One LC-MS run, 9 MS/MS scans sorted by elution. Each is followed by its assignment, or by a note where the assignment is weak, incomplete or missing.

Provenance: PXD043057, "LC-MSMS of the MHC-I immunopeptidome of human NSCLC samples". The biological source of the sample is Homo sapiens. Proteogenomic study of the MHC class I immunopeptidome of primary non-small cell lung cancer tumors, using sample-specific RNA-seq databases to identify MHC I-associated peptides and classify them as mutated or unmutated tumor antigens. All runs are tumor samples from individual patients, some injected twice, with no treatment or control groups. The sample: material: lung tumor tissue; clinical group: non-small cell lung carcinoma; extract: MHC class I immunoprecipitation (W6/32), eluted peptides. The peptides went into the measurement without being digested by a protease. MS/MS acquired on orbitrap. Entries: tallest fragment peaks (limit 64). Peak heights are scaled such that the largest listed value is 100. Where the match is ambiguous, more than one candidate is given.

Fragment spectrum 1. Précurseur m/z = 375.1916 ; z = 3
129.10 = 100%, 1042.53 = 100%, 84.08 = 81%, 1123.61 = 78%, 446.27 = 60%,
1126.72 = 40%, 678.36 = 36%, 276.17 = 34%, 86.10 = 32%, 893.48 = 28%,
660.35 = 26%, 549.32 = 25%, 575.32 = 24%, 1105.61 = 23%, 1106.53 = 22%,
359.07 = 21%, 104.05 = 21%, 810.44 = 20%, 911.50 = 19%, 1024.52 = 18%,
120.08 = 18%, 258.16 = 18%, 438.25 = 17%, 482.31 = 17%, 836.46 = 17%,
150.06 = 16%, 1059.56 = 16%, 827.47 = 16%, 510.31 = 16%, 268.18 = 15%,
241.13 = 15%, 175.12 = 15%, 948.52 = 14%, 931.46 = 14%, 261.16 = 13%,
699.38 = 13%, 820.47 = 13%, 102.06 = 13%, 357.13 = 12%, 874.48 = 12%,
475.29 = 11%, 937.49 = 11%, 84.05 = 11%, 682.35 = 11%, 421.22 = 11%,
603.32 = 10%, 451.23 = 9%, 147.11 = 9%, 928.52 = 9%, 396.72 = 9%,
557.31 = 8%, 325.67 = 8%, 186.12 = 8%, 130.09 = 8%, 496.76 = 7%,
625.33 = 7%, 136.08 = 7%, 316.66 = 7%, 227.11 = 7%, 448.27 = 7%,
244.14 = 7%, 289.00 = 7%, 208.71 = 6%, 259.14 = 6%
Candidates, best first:
1) KRLEDGKM[+15.9949]M | 0.90
Molecular formula: C45H82N14O15S2
Bond coverage: 3 of 8
Protein's organism: Homo sapiens
Peak assignments: imm E-H2O at 84.05, imm K-NH3 at 84.08, imm L/I at 86.10, imm E at 102.06, imm M at 104.05, y1 at 150.06, b2-NH3 at 268.18, b4-NH3 at 510.31, b5-NH3 at 625.33, b6-NH3 at 682.35, b6 at 699.38, b7-NH3 at 810.44, b7 at 827.47
Probably mixed in: TRYKEAVTR (3+), giving y1 at 175.12, b2 at 258.16, y2 at 276.17, b3 at 421.22, y4 at 446.27, b4 at 549.32, y5 at 575.32, b5 at 678.36

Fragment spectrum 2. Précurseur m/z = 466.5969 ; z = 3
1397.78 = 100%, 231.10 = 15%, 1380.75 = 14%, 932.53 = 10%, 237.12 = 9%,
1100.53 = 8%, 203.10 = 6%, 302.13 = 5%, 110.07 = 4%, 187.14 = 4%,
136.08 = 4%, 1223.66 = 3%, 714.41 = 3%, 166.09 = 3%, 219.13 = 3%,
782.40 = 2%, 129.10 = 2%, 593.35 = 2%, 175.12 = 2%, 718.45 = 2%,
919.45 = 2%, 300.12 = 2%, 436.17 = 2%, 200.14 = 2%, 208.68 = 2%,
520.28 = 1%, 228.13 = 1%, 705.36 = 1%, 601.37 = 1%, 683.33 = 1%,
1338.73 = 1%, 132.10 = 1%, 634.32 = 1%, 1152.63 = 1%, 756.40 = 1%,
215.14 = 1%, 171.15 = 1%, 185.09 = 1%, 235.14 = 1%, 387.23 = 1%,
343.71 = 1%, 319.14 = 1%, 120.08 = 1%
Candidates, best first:
1) RRNKSYSFIAR | 0.90
Molecular formula: C61H100N22O16
Bond coverage: 5 of 10
Protein's organism: Homo sapiens
Peak assignments: imm F at 120.08, imm Y at 136.08, y1 at 175.12, b8++ at 520.28, y5 at 593.35, y6 at 756.40, b9 at 1152.63, b10 at 1223.66, precursor at 1397.78

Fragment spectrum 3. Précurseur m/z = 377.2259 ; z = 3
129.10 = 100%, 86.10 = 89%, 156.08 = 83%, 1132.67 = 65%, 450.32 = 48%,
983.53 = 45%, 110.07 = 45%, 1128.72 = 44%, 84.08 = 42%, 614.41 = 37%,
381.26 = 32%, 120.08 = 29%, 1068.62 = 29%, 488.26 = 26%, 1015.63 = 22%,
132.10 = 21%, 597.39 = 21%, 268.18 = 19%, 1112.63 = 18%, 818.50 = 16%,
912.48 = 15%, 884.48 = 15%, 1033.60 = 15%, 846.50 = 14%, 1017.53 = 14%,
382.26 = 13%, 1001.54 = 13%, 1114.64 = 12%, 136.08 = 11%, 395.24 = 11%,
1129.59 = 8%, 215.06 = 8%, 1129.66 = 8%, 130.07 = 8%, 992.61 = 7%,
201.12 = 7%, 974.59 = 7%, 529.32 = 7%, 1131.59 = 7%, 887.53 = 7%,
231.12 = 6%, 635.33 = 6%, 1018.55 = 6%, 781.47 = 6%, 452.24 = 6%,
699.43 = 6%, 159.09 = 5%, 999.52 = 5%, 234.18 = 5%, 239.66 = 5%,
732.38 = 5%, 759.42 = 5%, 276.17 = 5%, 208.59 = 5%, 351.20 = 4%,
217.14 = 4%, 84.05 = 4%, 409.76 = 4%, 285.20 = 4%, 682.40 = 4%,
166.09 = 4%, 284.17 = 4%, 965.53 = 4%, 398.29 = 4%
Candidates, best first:
1) KRIPFGFKH | 0.99
Molecular formula: C55H84N16O10
Bond coverage: 7 of 8
Protein's organism: Homo sapiens
Peak assignments: imm K-NH3 at 84.08, imm L/I at 86.10, imm H at 110.07, imm F at 120.08, y1 at 156.08, b4-NH3++ at 239.66, b2-NH3 at 268.18, y2 at 284.17, b2 at 285.20, b3-NH3 at 381.26, b3 at 398.29, y4 at 488.26, y5 at 635.33, b6-NH3 at 682.40, b6 at 699.43, y6 at 732.38, a7 at 818.50, b7 at 846.50, b8 at 974.59, precursor at 1129.66

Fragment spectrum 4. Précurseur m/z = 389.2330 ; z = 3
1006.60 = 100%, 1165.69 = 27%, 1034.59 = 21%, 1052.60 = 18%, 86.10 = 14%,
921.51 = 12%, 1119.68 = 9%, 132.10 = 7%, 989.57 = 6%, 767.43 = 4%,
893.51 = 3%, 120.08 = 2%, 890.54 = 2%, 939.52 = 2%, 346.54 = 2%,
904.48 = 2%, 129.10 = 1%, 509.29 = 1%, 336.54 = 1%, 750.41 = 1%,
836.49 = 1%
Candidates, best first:
1) RRYYKPGLL | 0.90
Molecular formula: C55H88N16O12
Bond coverage: 3 of 8
Protein's organism: Homo sapiens
Peak assignments: imm L/I at 86.10, y1 at 132.10, b8-NH3++ at 509.29, b5-NH3 at 750.41, b5 at 767.43, a7 at 893.51, b7-NH3 at 904.48, b7 at 921.51, a8 at 1006.60, b8 at 1034.59, precursor at 1165.69

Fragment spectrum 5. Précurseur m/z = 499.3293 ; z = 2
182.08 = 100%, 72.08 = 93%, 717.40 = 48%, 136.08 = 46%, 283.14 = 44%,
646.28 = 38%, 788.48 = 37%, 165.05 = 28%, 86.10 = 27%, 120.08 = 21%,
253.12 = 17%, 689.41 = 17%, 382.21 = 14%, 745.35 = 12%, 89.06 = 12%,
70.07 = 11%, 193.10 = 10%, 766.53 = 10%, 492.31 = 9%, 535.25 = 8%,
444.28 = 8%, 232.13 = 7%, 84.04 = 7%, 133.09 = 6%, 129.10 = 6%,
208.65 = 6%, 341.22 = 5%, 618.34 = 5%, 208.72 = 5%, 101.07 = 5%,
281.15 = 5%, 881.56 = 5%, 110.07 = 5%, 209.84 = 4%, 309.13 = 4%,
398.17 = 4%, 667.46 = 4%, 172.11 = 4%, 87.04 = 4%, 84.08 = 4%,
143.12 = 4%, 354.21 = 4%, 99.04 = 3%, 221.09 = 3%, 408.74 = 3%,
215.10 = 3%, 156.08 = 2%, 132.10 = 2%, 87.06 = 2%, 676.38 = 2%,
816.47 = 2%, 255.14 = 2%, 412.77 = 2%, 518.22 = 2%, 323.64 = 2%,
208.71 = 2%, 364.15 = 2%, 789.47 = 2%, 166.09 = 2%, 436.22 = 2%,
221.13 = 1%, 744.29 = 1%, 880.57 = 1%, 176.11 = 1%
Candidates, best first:
1) KRVLVAVNV | 0.90
Molecular formula: C45H84N14O11
Bond coverage: 3 of 8
Protein's organism: Homo sapiens
Peak assignments: imm V at 72.08, imm K-NH3 at 84.08, imm L/I at 86.10, imm N at 87.06, y2-NH3 at 215.10, y2 at 232.13, b6 at 667.46, b7 at 766.53, b8 at 880.57
Probably mixed in: FTDPGQVAY (2+), giving y1 at 182.08, y2 at 253.12, b3 at 364.15, b5 at 518.22, b6 at 646.28, b7 at 745.35

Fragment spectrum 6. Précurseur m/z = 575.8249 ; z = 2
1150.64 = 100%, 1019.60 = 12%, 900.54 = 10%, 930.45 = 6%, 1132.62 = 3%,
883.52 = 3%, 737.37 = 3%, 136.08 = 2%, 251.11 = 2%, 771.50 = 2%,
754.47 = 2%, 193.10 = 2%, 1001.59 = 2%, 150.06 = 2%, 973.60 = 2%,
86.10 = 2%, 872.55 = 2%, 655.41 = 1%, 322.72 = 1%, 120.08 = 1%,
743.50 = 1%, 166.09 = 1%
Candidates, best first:
1) RRVFIVETM | 0.90
Molecular formula: C51H87N15O13S
Bond coverage: 3 of 8
Protein's organism: Homo sapiens
Peak assignments: imm L/I at 86.10, imm F at 120.08, y1 at 150.06, y2 at 251.11, b5-NH3 at 655.41, a6 at 743.50, b6-NH3 at 754.47, b6 at 771.50, a7 at 872.55, b7-NH3 at 883.52, b7 at 900.54, a8 at 973.60, b8 at 1001.59, precursor at 1150.64

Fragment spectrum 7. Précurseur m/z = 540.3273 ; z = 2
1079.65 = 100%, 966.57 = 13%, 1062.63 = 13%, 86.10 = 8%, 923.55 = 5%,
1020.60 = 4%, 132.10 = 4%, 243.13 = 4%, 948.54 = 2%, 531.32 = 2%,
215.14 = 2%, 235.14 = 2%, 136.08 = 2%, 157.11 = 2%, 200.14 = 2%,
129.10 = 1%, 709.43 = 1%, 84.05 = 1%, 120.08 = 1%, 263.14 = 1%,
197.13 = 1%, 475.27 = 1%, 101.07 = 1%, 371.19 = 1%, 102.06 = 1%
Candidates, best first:
1) RPWLRPAAL | 0.90
Molecular formula: C51H82N16O10
Bond coverage: 3 of 8
Protein's organism: Homo sapiens
Peak assignments: imm L/I at 86.10, y1 at 132.10, precursor-H2O++ at 531.32, b5 at 709.43, y8 at 923.55, b8 at 948.54, precursor at 1079.65

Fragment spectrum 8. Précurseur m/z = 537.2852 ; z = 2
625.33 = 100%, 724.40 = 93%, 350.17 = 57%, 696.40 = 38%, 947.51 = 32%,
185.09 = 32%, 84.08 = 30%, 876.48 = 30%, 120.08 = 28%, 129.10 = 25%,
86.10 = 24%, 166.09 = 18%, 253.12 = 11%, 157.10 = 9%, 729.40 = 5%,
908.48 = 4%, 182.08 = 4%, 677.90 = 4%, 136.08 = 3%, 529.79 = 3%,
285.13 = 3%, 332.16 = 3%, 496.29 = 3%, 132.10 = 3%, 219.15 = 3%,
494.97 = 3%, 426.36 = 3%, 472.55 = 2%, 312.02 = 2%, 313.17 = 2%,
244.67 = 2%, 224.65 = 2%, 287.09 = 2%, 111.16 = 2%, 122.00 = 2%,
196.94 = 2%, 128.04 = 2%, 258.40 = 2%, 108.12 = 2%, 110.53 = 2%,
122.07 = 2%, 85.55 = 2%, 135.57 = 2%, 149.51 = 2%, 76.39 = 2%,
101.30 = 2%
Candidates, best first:
1) RLPEEVPSF | 0.99
Molecular formula: C49H76N12O15
Bond coverage: 5 of 8
Protein's organism: Homo sapiens
Peak assignments: imm L/I at 86.10, imm F at 120.08, internal-PS-CO at 157.10, y1 at 166.09, internal-PS at 185.09, y2 at 253.12, b5++ at 313.17, y3-H2O at 332.16, y3 at 350.17, b4 at 496.29, b5 at 625.33, a6 at 696.40, b6 at 724.40, b8 at 908.48

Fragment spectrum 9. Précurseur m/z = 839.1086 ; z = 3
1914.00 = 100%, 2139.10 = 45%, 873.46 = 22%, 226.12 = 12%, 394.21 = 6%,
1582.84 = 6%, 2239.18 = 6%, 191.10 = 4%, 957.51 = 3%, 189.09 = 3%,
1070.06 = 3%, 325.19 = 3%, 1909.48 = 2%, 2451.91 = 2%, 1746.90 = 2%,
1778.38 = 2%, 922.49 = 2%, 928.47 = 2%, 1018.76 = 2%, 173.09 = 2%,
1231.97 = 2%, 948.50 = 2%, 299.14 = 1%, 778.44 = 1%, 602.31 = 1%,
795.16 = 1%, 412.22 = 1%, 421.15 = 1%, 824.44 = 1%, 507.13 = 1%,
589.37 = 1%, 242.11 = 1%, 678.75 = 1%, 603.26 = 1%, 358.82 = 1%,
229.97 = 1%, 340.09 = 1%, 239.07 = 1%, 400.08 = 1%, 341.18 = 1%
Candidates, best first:
1) SVDYGKKSKLEFSIYPAPQVSTA | 0.60
2) something unlisted | 0.40
Peak assignments: y2-H2O at 173.09, internal-ST at 189.09, y2 at 191.10, internal-PQ at 226.12, internal-PQV at 325.19, internal-PAPQ at 394.21, internal-PQVS at 412.22, y6 at 602.31, b15++ at 873.46, b17-H2O++ at 948.50, b17++ at 957.51, b19++ at 1070.06, b14 at 1582.84, b17 at 1914.00, b19 at 2139.10